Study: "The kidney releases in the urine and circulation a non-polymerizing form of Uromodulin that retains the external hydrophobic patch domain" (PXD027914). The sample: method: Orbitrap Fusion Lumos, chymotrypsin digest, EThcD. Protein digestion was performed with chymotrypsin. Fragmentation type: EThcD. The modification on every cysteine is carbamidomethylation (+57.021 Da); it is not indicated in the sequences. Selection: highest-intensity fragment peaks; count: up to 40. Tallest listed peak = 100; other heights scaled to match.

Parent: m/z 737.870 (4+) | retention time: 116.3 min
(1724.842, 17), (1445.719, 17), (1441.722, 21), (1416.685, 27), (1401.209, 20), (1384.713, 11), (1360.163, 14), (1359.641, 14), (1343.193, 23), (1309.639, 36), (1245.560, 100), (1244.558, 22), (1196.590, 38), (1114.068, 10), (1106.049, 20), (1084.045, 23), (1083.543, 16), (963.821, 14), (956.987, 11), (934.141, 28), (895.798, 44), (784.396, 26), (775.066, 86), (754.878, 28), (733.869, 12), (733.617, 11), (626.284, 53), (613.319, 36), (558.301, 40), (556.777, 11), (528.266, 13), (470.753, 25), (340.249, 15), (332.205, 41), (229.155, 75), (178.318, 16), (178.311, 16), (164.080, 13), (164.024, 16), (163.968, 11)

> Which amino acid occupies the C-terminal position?
Phenylalanine, written F.

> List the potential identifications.
RGTEPEPRDGIEPGHIPGTVNIPFTDF (0.99)

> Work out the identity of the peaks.
y(5) (626.284); z(13) (1441.722); z(16) (1724.842); z(20)(2+) (1083.543); z(22)(2+) (1196.590); z(24)(2+) (1309.639); z(25)(2+) (1360.163); b(22)(3+) (775.066); c(3) (332.205); c(5) (558.301); c(7) (784.396); c(8)(2+) (470.753); c(9)(2+) (528.266); c(10)(2+) (556.777); c(11)(2+) (613.319); c(14)(2+) (754.878); c(18)(2+) (956.987); c(21)(2+) (1114.068); c(25)(2+) (1343.193); c(25)(3+) (895.798); c(26)(3+) (934.141); b(13)-H2O (1416.685); precursor-NH3(4+) (733.617); precursor-NH3(4+) M+1 (733.869); z(20)(2+) M+1 (1084.045)